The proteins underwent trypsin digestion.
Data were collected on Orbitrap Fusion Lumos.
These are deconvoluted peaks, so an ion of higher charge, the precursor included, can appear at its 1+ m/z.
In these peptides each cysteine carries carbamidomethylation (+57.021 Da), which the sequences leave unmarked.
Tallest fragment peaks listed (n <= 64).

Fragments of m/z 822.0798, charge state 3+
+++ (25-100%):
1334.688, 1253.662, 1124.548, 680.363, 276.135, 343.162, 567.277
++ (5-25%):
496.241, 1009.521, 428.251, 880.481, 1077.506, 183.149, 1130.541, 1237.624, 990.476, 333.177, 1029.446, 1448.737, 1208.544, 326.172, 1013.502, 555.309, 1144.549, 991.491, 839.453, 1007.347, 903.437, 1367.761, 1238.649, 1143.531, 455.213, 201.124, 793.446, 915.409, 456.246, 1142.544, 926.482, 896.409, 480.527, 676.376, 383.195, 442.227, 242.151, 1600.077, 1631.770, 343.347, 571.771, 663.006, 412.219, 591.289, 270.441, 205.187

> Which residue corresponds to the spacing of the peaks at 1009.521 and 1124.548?
They sit 115.027 apart, and that matches aspartate (D) (residue mass 115.027).

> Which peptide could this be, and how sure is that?
1. LDNIVSSTWNPLDESILAYGEK (prob. 99%)

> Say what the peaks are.
333.177 y3, 496.241 y4, 567.277 y5, 680.363 y6, 793.446 y7, 880.481 y8, 1009.521 y9, 1124.548 y10, 1237.624 y11, 1334.688 y12, 1448.737 y13, 343.162 b3, 456.246 b4, 555.309 b5, 1130.541 b10, 903.437 y16-17^2, 201.124 a2, 428.251 a4, 326.172 internal PLD, 442.227 internal DNIV, 455.213 internal PLDE

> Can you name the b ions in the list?
b3, b4, b5 and b10.

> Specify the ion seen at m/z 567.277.
m/z 567.277 is y5: the last 5 residues (AYGEK), charge 1+.

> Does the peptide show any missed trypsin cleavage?
No missed sites.